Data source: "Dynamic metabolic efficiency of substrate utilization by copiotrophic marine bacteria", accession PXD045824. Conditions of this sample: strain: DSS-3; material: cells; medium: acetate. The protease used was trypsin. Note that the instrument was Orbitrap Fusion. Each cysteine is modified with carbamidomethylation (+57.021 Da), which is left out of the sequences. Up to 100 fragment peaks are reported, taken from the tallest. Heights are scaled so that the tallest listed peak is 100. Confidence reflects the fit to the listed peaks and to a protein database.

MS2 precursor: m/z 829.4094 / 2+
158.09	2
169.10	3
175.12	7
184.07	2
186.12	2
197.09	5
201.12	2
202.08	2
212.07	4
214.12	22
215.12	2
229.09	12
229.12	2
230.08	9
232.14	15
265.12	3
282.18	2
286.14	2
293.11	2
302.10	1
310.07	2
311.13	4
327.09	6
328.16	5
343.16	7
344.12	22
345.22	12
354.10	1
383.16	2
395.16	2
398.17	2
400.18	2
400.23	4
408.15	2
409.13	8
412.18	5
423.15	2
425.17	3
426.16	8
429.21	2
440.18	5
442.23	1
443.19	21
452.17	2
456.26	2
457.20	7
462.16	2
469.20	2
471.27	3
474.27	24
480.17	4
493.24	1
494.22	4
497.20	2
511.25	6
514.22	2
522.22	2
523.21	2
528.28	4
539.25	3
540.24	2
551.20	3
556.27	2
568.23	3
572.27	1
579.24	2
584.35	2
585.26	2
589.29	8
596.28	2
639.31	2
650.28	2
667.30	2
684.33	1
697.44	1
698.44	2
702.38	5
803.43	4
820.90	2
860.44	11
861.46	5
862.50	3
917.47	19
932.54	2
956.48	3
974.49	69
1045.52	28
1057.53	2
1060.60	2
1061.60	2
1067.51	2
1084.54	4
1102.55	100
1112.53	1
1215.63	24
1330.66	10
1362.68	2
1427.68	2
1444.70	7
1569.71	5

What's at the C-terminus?
Arginine, R.

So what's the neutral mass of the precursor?
The expression (m/z − 1.00728) × 2 evaluates to 1656.804 Da.

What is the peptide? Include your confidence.
VNNDLGAGGGTLDEIGR - confident, 99%

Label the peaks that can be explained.
y1-NH3	158.09
y1	175.12
a2	186.12
b2-NH3	197.09
internal-DL-CO	201.12
internal-ND-CO	202.08
b2	214.12
y2-NH3	215.12
internal-NN	229.09
internal-DL	229.12
internal-ND	230.08
y2	232.14
internal-DLG	286.14
b3-NH3	311.13
b3	328.16
internal-NDL	343.16
internal-NND	344.12
y3	345.22
internal-NDLG	400.18
b4-H2O	425.17
b4-NH3	426.16
b4	443.19
y4-H2O	456.26
internal-NNDL	457.20
y4	474.27
a5	528.28
b5-NH3	539.25
b5	556.27
y5-NH3	572.27
y5	589.29
b7-NH3	667.30
b7	684.33
y6	702.38
y7	803.43
parent-NH3^2	820.90
y8	860.44
y9	917.47
y10-H2O	956.48
y10	974.49
y11	1045.52
y12-H2O	1084.54
y12	1102.55
y13	1215.63
y14	1330.66
y15-NH3	1427.68
y15	1444.70